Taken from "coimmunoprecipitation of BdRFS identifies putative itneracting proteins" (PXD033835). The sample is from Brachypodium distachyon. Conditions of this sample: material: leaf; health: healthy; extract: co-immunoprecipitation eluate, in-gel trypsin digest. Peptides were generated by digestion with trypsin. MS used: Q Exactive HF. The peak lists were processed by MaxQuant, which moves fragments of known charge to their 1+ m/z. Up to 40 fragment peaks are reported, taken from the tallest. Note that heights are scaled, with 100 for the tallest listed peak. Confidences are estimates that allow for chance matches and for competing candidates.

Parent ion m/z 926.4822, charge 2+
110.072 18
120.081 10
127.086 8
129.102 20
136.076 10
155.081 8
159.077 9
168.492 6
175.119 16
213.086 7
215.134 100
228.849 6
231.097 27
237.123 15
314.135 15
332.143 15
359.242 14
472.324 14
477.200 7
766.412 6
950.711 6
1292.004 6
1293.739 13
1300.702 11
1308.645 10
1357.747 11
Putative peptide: TETYGPTEM(+15.99)IQILAIR
Conf.: 90%
Chemical formula: C81H134N20O27S
Theoretical neutral mass: 1850.9448 Da
Mass error: +2.7 ppm
Explained intensity: 35%
Bond coverage: 6 of 15
Protein's organism: Brachypodium distachyon
Observed mass: 1850.950 Da
Stretches of unproven order: T1-E2, G5-I12, A14-I15
Peak assignments: b2 (231.097), y1 (175.119), b3-H2O (314.135), b3 (332.143), y4 (472.324), y3 (359.242), y12 (1357.747), Imm-Y (136.076), b2-H2O (213.086), b4-H2O (477.200)